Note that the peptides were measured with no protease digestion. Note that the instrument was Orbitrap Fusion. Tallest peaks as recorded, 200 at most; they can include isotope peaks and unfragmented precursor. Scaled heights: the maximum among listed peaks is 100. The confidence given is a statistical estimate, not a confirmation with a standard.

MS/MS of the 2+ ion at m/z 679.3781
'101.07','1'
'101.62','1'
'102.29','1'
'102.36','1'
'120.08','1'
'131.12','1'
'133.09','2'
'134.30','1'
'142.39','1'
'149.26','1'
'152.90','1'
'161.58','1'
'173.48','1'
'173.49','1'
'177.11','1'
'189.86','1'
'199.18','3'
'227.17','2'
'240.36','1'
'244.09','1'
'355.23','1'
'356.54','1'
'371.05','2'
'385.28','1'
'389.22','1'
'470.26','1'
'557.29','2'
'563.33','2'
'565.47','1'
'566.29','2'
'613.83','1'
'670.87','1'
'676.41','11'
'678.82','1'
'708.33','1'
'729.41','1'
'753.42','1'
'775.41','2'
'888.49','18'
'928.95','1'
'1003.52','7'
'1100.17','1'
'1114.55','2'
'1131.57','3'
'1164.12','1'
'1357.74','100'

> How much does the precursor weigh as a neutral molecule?
1356.742 Da, where the mass equals 2 times (m/z − 1.00728).

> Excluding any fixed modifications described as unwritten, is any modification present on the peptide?
No.

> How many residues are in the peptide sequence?
Peptide length = 11 residues.

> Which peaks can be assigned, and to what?
- 563.33: y4
- 676.41: y5
- 888.49: y7
- 1003.52: y8
- 1131.57: y9
- 566.29: y9++
- 227.17: b2
- 355.23: b3
- 470.26: b4
- 613.83: b10++
- 389.22: y3-H2O
- 1114.55: y9-NH3
- 557.29: y9-H2O++
- 199.18: a2
- 670.87: p-NH3++
- 1357.74: p
- 101.07: immonium Q
- 120.08: immonium F

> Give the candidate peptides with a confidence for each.
LLQDPDLRQFL (0.99)

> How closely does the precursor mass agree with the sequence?
From the calculated m/z, 679.3774, an error of +1.1 ppm follows.

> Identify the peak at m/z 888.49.
The signal at m/z 888.49 is annotated y7: the last 7 residues (PDLRQFL), charge 1+.

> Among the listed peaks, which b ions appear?
b2, b3, b4 and b10.

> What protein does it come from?
Sorting nexin-2 (SNX2, O60749), residues 252 to 262.